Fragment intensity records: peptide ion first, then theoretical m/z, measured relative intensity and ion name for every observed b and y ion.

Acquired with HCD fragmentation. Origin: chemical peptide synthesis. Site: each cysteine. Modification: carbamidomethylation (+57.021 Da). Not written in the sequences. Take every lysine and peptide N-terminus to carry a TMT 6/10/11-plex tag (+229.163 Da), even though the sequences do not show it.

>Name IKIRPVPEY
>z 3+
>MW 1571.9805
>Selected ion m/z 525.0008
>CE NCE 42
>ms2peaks
873.483=17% y7
813.596=10% b3
760.399=10% y6
696.461=17% b8(2+)
631.939=7% b7(2+)
615.874=21% y8(2+)
583.413=21% b6(2+)
533.879=31% b5(2+)
485.352=28% b4(2+)
408.177=86% y3
407.302=76% b3(2+)
350.760=100% b2(2+)
343.254=28% b1
311.124=10% y2
182.081=52% y1

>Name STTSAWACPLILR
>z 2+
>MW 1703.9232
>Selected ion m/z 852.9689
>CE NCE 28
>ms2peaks
1530.819=20% b12
1417.735=21% b11
1388.735=39% y12
1304.651=20% b10
1287.688=38% y11
1186.640=45% y10
1099.608=30% y9
1094.514=100% b8
1028.571=58% y8
934.483=64% b7
863.446=67% b6
842.492=70% y7
771.455=38% y6
677.367=82% b5
611.424=48% y5
606.330=45% b4
519.298=50% b3
418.250=46% b2
401.287=11% y3
317.202=60% b1
288.203=19% y2
175.119=86% y1

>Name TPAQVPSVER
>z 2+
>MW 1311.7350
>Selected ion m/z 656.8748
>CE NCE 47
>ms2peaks
982.532=23% y9
885.479=6% y8
814.442=3% y7
726.435=11% b5
686.383=7% y6
627.366=49% b4
587.315=38% y5
499.308=29% b3
490.262=3% y4
403.230=7% y3
331.218=71% b1
304.162=9% y2
175.119=100% y1

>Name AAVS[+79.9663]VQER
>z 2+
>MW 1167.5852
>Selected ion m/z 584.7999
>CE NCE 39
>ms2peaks
531.289=12% y4
471.313=15% b3
372.244=20% b2
304.162=4% y2
301.207=23% b1
175.119=100% y1

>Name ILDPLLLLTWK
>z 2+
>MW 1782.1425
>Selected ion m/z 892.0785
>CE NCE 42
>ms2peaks
1212.792=5% y8
1120.754=2% b8
1007.670=5% b7
1002.655=5% y6
894.586=15% b6
889.571=8% y5
781.502=20% b5
776.487=12% y4
668.418=7% b4
664.413=4% y9(2+)
663.403=24% y3
571.365=100% b3
562.355=27% y2
456.338=23% b2
376.276=34% y1
343.254=52% b1